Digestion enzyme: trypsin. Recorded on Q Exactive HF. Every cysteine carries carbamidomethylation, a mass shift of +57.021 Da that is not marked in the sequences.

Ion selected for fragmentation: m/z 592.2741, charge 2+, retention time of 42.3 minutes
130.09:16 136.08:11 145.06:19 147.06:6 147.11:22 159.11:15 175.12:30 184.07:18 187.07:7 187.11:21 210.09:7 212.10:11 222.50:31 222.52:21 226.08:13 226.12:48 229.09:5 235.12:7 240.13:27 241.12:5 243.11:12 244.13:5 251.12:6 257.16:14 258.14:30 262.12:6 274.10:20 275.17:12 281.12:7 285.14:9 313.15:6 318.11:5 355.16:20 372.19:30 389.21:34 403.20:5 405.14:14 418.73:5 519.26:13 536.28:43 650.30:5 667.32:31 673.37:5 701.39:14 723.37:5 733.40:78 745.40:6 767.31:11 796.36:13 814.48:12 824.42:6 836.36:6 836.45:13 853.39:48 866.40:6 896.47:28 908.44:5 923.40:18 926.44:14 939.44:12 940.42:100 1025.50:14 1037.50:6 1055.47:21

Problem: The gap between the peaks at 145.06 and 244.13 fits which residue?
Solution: The two peaks differ by 99.07; this matches valine (V), residue mass 99.07.

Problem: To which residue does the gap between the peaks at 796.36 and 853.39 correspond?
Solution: A difference of 57.03 is observed; it matches glycine (G), residue mass 57.02.

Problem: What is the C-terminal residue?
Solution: It is lysine (K).

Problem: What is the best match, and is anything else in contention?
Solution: GSVSGEMFNQK
Certainty: near certain

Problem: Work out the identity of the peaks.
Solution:
  130.09 y1-NH3
  145.06 b2
  147.11 y1
  159.11 int SV-CO
  187.07 int GE
  187.11 int SV
  226.12 b3-H2O
  243.11 int NQ
  244.13 b3
  257.16 y2-H2O
  258.14 y2-NH3
  262.12 int FN
  274.10 int SGE
  275.17 y2
  313.15 b4-H2O
  318.11 int GEM
  372.19 y3-NH3
  389.21 y3
  405.14 int SGEM
  519.26 y4-NH3
  536.28 y4
  650.30 y5-NH3
  667.32 y5
  796.36 y6
  836.36 y7-NH3
  853.39 y7
  923.40 y8-NH3
  940.42 y8

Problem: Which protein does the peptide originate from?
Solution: acyl-CoA hydrolase (KK1_019031, A0A151TBQ2), residues 391 to 401.

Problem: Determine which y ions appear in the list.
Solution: y1, y2, y3, y4, y5, y6, y7 and y8.

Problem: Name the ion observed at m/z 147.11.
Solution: The ion y1 gives the peak at m/z 147.11; it corresponds to the last residue (K), charge 1+.

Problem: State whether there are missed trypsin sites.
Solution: It has none.